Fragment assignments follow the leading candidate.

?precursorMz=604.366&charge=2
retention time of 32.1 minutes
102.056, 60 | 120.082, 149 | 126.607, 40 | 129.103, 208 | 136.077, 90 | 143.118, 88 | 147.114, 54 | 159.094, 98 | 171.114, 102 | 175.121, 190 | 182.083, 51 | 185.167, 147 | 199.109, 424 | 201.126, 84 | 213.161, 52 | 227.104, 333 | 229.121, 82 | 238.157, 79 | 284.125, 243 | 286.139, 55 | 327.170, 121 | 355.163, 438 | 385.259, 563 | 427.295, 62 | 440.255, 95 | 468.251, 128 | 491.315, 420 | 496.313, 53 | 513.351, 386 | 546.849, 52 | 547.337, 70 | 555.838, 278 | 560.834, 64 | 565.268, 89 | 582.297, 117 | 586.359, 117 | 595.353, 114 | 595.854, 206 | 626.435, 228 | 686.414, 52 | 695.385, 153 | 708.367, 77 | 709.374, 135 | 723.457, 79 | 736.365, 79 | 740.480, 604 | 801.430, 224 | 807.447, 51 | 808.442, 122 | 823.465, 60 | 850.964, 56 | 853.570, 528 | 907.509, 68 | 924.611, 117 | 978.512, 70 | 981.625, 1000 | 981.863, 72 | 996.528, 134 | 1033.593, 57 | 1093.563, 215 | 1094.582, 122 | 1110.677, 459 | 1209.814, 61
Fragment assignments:
y1	175.121
y3	385.259
y4	513.351
y5	626.435
y6	740.480
y7	853.570
y8	924.611
y9	981.625
y9++	491.315
y10	1110.677
y10++	555.838
b2	227.104
b3	284.125
b4	355.163
b5	468.251
b6	582.297
b7	695.385
b8	823.465
b10	1033.593
y6-NH3	723.457
b6-NH3	565.268
a2	199.109
a4	327.170
a5	440.255
parent-H2O++	595.353
parent-NH3++	595.854
immonium E	102.056
Proposed peptides:
* PEGALNIKPIR, very high
PTMs: none
Formula: C54H94N16O15
Calculated monoisotopic mass: 1206.7085 Da
Bonds covered: 9 of 10
Protein match: sulfate adenylyltransferase (SAMN02745219_03055, A0A1M6L4S9)
Termini: one end was not made by the enzyme
Stretches of unproven order: P9-I10

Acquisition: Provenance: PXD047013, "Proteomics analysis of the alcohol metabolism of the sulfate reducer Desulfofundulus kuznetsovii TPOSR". The sample under study is from Desulfofundulus sp. TPOSR. The sample: strain: TPOSR (DSM 110707); genome: GCF_011393055.1; material: cells; treatment: methanol (20 mM) as electron donor; time: mid-exponential phase. Digestion enzyme: trypsin. How were the spectra acquired? On Orbitrap Exploris 480, using HCD.